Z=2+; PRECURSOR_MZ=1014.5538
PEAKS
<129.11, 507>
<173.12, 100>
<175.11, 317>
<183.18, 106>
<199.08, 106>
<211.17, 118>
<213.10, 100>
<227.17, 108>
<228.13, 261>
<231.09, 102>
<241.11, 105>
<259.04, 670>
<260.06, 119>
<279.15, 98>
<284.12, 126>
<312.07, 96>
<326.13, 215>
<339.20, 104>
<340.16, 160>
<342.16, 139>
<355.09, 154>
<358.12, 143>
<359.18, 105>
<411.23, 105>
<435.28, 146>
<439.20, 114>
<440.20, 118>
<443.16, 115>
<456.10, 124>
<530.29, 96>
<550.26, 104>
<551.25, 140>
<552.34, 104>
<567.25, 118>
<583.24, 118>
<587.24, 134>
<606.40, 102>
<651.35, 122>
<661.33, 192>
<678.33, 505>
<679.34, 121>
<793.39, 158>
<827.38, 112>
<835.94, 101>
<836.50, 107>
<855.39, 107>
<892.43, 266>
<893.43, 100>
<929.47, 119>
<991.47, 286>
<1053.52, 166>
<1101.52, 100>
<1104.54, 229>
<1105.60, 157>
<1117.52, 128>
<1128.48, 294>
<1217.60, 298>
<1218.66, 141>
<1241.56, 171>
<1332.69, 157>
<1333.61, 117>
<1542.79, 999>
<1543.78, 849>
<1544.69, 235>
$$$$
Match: EEVKPLDLLVVDQFIDR
Reliability: 0.99
Chemical formula: C92H150N22O29; Precursor mass error: -0.4 ppm; Share of listed intensity explained: 51%; Bond coverage: 12 of 16; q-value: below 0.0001; From protein: S-methyl-5'-thioadenosine phosphorylase (mtnP, Q10YC7); Organism: Trichodesmium erythraeum; Precursor neutral mass: 2027.093 Da
Fragment annotation:
y1: 175.11
a2: 231.09
b2-H2O: 241.11
b2: 259.04
b3-H2O: 340.16
b3: 358.12
y4: 550.26
b5: 583.24
y5-NH3: 661.33
y5: 678.33
y6 or b7-H2O: 793.39
y14++: 835.94
y7: 892.43
y7 isotope: 893.43
y8: 991.47
y9: 1104.54
y9 isotope: 1105.60
y10: 1217.60
y11: 1332.69
y11 isotope: 1333.61
y13: 1542.79
y13 isotope: 1543.78

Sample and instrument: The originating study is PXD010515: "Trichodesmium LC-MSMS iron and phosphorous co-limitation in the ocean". Species sampled: Trichodesmium erythraeum IMS101. Recorded for this sample: strain: IMS101. Proteins were digested with trypsin. Run on Orbitrap Fusion. Fragment m/z values are accurate only to about 0.5.